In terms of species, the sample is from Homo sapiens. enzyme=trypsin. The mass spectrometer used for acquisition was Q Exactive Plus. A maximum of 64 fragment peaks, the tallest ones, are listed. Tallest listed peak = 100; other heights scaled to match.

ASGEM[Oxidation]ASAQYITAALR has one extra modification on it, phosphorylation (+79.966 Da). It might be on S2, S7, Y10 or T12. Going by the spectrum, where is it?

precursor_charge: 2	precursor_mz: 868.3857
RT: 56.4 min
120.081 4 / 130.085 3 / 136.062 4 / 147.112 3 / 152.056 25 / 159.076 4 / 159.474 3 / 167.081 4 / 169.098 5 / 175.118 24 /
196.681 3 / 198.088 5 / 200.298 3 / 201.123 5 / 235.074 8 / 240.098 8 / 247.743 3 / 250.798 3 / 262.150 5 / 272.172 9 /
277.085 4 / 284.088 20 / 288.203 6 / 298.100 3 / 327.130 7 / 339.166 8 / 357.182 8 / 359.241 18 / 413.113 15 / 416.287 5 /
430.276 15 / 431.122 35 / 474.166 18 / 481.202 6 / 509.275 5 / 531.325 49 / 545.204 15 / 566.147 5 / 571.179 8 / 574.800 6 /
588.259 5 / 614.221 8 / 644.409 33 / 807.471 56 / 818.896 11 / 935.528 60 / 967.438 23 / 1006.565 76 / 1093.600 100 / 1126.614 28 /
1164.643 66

It sits on S2: AS[Phospho]GEM[Oxidation]ASAQYITAALR. Compatible with y10 at 1093.600 and y11 at 1164.643: S2. Not compatible: S7. S2 fits y9 at 1006.565, y10 at 1093.600 and y11 at 1164.643; the alternative, Y10, fails to. What is seen for y9 at 1006.565, y10 at 1093.600 and y11 at 1164.643 fits S2 and does not fit T12.

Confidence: high
Assigned peaks: 159.076: internal AS | 175.118: y1 | 198.088: b3-H3PO4 | 277.085: internal EM[Oxidation] | 288.203: y2 | 327.130: b4-H3PO4 | 359.241: y3 | 430.276: y4 | 474.166: b5-H3PO4 | 531.325: y5 | 545.204: b6-H3PO4 | 644.409: y6 | 807.471: y7 | 935.528: y8 | 1006.565: y9 | 1093.600: y10 | 1164.643: y11